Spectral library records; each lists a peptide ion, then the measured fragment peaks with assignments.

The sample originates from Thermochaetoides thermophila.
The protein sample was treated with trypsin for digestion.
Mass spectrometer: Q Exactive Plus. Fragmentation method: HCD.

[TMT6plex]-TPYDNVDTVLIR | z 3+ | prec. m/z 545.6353
136.075=5 <Imm-Y>
158.092=2 <y1-NH3>
173.128=3 <internal TV-CO>
175.119=19 <y1>
186.123=4
199.180=2 <internal LI-CO>
200.641=16
201.123=2 <internal TV>
214.638=5
217.081=2 <internal DT>
227.175=2 <internal LI>
230.077=6 <internal DN>
230.170=6 <cleaved tag>
248.180=2
266.113=2
271.176=6 <y2-NH3>
282.172=6
284.123=6
287.191=2
288.202=9 <y2>
298.139=5 <internal VDT-H2O>
303.222=3 <a1>
316.149=5 <internal VDT>
331.217=35 <b1>
353.684=2
376.149=5 <internal PYD>
384.242=3
384.261=3 <y3-NH3>
401.286=27 <y3>
428.269=3 <b2>
429.233=4 <internal DTVL>
437.728=2
460.239=3
484.262=4
490.191=2 <internal PYDN>
500.354=19 <y4>
557.376=2
563.338=7 <a3>
591.333=35 <b3>
601.402=48 <y5>
608.360=2
671.391=2
689.387=2
698.419=14 <y6-H2O>
705.359=2
706.360=68 <b4>
716.428=100 <y6>
726.416=2
741.896=2
792.408=5 <a5>
797.488=2 <y7-H2O>
802.391=4 <b5-H2O>
802.469=3
803.383=4 <b5-NH3>
815.497=9 <y7>
819.401=3
820.402=72 <b5>
825.481=4
919.472=2 <b6>
929.541=3 <y8>
934.550=2
935.548=3
1017.472=3 <b7-NH3>
1034.499=2 <b7>
Reliability: 0.99

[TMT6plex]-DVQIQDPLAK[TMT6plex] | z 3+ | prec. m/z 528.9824
101.071=4 <Imm-Q>
110.071=6
120.080=5
173.463=10
173.473=5
175.118=7
183.149=16 <internal PL-CO>
185.091=3 <internal DP-CO>
197.128=3
211.143=7 <internal PL>
213.086=3 <internal DP>
226.082=3
227.066=5
230.170=20 <cleaved tag>
242.149=3 <internal QI>
244.092=10 <internal QD>
248.180=10
255.144=10
272.171=4
286.665=6
320.696=5
326.170=3 <internal DPL>
329.227=20 <y4++>
341.689=16
343.253=3
345.196=7 <b1>
357.176=4 <internal IQD>
376.275=43 <y1>
377.207=19
416.270=4 <a2>
419.750=4
433.749=6
444.264=22 <b2>
446.307=4
447.311=68 <y2>
461.291=12
475.342=10
489.358=5
493.275=3
498.336=4
498.945=5
544.329=7 <a3>
559.326=7
560.395=31 <y3>
571.320=3
572.323=100 <b3>
588.428=5
656.445=4
657.451=68 <y4>
672.411=11
684.390=4
685.406=37 <b4>
714.414=6
719.467=8
753.410=3
772.475=20 <y5>
774.445=41
785.496=10
813.465=13 <b5>
827.502=4
899.532=11
902.541=10
911.463=5 <b6-NH3>
928.491=50 <b6>
Reliability: 0.99

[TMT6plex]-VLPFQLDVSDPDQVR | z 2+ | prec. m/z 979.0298
108.780=1
108.836=1
158.092=1 <y1-NH3>
173.149=1
173.464=3
173.473=1
175.118=7 <y1>
213.086=1 <internal DP>
229.166=1
230.170=19 <cleaved tag>
245.128=1 <internal PF>
248.180=3
274.186=1 <y2>
301.243=14 <a1>
328.234=2
328.254=3
329.237=38 <b1>
341.144=3 <internal PDQ>
367.207=1
373.185=4 <internal PFQ>
376.274=2
385.218=2 <y3-NH3>
398.333=2
402.245=21 <y3>
414.326=5 <a2>
440.212=1 <internal PDQV>
441.319=2
442.321=39 <b2>
486.269=2 <internal LPFQ>
539.374=1 <b3>
597.297=5 <y5-NH3>
601.298=3 <internal PFQLD>
614.324=100 <y5>
658.447=2 <a4>
686.443=4 <b4>
700.365=1 <internal PFQLDV>
729.356=1 <y6>
733.948=2
786.508=2 <a5>
814.501=7 <b5>
814.915=1 <y14++>
816.384=3 <y7>
902.422=2
915.451=14 <y8>
927.585=4 <b6>
970.024=1 <precursor-H2O++>
970.526=3 <precursor-NH3++>
1015.506=1
1030.478=5 <y9>
1042.612=11 <b7>
1141.679=4 <b8>
1143.561=5 <y10>
1228.717=2 <b9>
1254.593=1 <y11-NH3>
1271.613=2 <y11>
1326.718=1 <b10-NH3>
1343.739=20 <b10>
1418.688=2 <y12>
1498.720=1 <y13-NH3>
1515.741=20 <y13>
1555.814=1 <b12>
1628.824=4 <y14>
Reliability: 0.99

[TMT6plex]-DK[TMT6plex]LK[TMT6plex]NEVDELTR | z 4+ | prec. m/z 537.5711
110.071=22
120.081=23
136.075=14
167.055=10
173.462=10
173.471=21
175.119=38 <y1>
194.128=9
230.170=22 <cleaved tag>
248.180=34
251.152=9
299.061=40
301.058=16
342.225=6
356.223=19
365.238=7
376.275=27
389.250=9 <y3>
402.168=9
416.037=14
417.035=9
422.229=14
426.210=8
433.297=11
472.631=20 <b6+++>
490.322=7
505.106=6
518.292=24 <y4>
521.291=7
526.563=7
526.817=16
533.067=11 <precursor-H2O++++>
533.319=23 <precursor-NH3++++>
533.568=23 <precursor-NH3++++ isotope>
543.996=46 <b8+++>
563.302=12
563.644=15
563.970=19
585.791=15
586.680=8
587.011=42 <b9+++>
601.695=10 <y11+++>
624.705=14 <b10+++>
633.318=10 <y5>
640.374=12
642.297=9
652.721=7
655.329=7
658.380=14
659.713=8
663.717=37
664.050=100
674.050=7
676.387=9
719.352=11
732.385=9 <y6>
738.433=8
805.359=8
845.451=8
880.010=6 <b9++>
880.517=8 <b9++ isotope>
917.009=12
919.523=9
920.018=12
Reliability: 0.99

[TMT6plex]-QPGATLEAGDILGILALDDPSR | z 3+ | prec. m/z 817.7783
120.081=5
136.075=4
173.469=11
175.118=7 <y1>
201.123=4
215.139=4 <internal TL>
226.118=5 <internal PGA>
227.175=3 <internal IL>
230.170=6 <cleaved tag>
243.133=7 <internal LE>
244.092=13 <internal AGD>
248.180=4
284.196=8 <internal ILG>
333.691=8
341.191=4 <y3-H2O>
342.177=8 <y3-NH3>
342.696=5
344.181=4 <internal TLE>
355.124=5
355.233=3 <internal GILA>
358.228=32 <b1>
359.203=98 <y3>
373.134=15 <internal EAGD>
376.274=8
390.233=24
399.239=15
454.754=5
463.760=38
474.230=23 <y4>
486.219=7
499.278=19
512.303=4 <b3>
527.789=6
557.346=3
569.292=5 <internal PGATLE>
576.297=4
583.339=23 <b4>
585.302=13
587.263=4
589.256=18 <y5>
591.365=4
641.844=11
666.376=18 <b5-H2O>
684.386=47 <b5>
698.388=4
702.341=29 <y6>
720.409=4
726.896=7
773.377=56 <y7>
779.462=5 <b6-H2O>
797.471=44 <b6>
812.377=16
886.461=48 <y8>
905.493=11
926.514=36 <b7>
997.551=13 <b8>
999.547=17 <y9>
1054.572=7 <b9>
1056.566=81 <y10>
1151.586=5 <b10-H2O>
1168.594=5
1169.596=100 <b10>
1282.680=14 <b11>
1452.786=9 <b13>
Reliability: 0.99

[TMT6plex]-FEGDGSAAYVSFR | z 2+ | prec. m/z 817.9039
120.080=8 <Imm-F>
136.075=25 <Imm-Y>
158.092=8 <y1-NH3>
173.149=7
173.463=5
175.119=34 <y1>
186.152=5
207.112=9 <internal AY-CO>
230.170=66 <cleaved tag>
235.107=8 <internal AY>
248.180=5
305.160=11 <y2-NH3>
322.187=6 <y2>
349.243=16 <a1>
359.212=8
376.275=8
377.238=27 <b1>
392.192=13 <y3-NH3>
409.218=9 <y3>
438.208=13
447.213=5
472.295=6
478.286=11 <a2>
482.731=7
491.261=5 <y4-NH3>
506.280=32 <b2>
508.287=6 <y4>
543.332=8
563.302=6 <b3>
606.342=4
614.370=10
671.351=5 <y5>
678.328=63 <b4>
727.456=5
735.353=5 <b5>
742.389=7 <y6>
794.395=6
802.896=8
804.372=7 <b6-H2O>
808.898=37 <precursor-H2O++>
813.424=8 <y7>
822.383=14 <b6>
893.420=29 <b7>
900.458=5 <y8>
906.490=7
936.460=5 <a8>
957.477=100 <y9>
964.456=65 <b8>
1020.576=5
1072.507=7 <y10>
1099.524=7 <a9>
1127.519=36 <b9>
1129.525=42 <y11>
1226.587=16 <b10>
1240.547=5 <y12-H2O>
1258.565=33 <y12>
1295.608=6 <b11-H2O>
1313.618=8 <b11>
1405.635=16
1462.662=11
1477.640=6
1478.662=10
1479.681=36
1480.682=81
Reliability: 0.99